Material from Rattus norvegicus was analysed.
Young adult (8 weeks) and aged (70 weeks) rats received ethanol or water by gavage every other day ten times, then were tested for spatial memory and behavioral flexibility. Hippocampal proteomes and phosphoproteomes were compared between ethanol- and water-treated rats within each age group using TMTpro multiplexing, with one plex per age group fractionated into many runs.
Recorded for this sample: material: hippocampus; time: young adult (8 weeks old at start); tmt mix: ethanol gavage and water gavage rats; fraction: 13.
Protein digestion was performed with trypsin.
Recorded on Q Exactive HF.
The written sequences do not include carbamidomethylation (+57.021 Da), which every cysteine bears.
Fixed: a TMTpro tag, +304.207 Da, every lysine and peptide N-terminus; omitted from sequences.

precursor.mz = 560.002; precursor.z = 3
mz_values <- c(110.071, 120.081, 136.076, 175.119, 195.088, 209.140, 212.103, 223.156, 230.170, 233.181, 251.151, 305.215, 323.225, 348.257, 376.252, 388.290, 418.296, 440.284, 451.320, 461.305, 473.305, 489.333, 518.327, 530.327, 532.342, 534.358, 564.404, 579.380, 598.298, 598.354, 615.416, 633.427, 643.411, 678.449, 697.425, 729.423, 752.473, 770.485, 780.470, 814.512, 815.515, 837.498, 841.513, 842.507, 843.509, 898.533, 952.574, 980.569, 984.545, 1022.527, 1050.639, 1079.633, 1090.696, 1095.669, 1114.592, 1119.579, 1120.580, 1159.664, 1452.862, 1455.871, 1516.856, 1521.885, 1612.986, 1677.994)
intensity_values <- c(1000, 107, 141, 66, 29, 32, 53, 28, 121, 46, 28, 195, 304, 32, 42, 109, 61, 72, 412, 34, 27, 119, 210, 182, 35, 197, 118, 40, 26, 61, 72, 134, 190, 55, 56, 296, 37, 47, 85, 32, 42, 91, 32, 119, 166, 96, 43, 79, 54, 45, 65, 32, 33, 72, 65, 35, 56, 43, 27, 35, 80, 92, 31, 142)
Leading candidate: PQIHGYNLK (99%)
Mods: only the fixed ones
Monoisotopic mass: 1676.9859 Da
Share of listed intensity explained: 45%
From protein: Elongator complex protein 2 (Elp2, Q496Z0)
Residues: 433-441
Stretches of unproven order: P1-Q2
Peak annotations: 110.071 = Imm-H, 136.076 = Imm-Y, 305.215 = intact tag, 451.320 = y1, 530.327 = b2, 564.404 = y2, 615.416 = a3, 643.411 = b3, 678.449 = y3, 752.473 = a4, 780.470 = b4, 837.498 = b5, 841.513 = y4, 898.533 = y5, 1114.592 = b7, 1677.994 = precursor